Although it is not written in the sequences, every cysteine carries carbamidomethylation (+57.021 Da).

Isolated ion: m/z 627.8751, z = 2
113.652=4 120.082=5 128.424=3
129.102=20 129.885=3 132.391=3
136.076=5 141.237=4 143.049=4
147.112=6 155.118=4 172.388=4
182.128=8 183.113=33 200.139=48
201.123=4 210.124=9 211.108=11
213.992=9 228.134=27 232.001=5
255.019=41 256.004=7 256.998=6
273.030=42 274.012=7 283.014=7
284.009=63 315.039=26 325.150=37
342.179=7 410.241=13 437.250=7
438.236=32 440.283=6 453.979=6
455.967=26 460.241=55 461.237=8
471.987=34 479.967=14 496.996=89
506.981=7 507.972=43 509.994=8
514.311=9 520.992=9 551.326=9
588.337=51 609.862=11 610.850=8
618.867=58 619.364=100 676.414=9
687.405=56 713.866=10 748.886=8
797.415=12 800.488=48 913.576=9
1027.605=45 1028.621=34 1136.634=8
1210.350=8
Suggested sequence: QVNLLVKPSEK
Match confidence: 99%
Mods: none
Chemical formula: C56H99N15O17
Monoisotopic mass: 1253.7343 Da
Precursor mass error: +1.0 ppm
Share of listed intensity explained: 49%
Protein match: Platelet glycoprotein 4 (CD36, P16671)
Order not fixed by the main ion series: Q1-V2, P8-E10
Ions assigned: y1-18 (129.102); y1 (147.112); a2 (200.139); b2-18 (210.124); b2-17 (211.108); b2 (228.134); b3-17 (325.150); b3 (342.179); b4-18 (437.250); b4-17 (438.236); y4 (460.241); y9^2+ (514.311); b5-17 (551.326); y5 (588.337); parent-18^2+ (618.867); parent-17^2+ (619.364); y6 (687.405); y7 (800.488); y8 (913.576); y9 (1027.605)

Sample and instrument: Source organism: Homo sapiens. How were the ions fragmented? By HCD.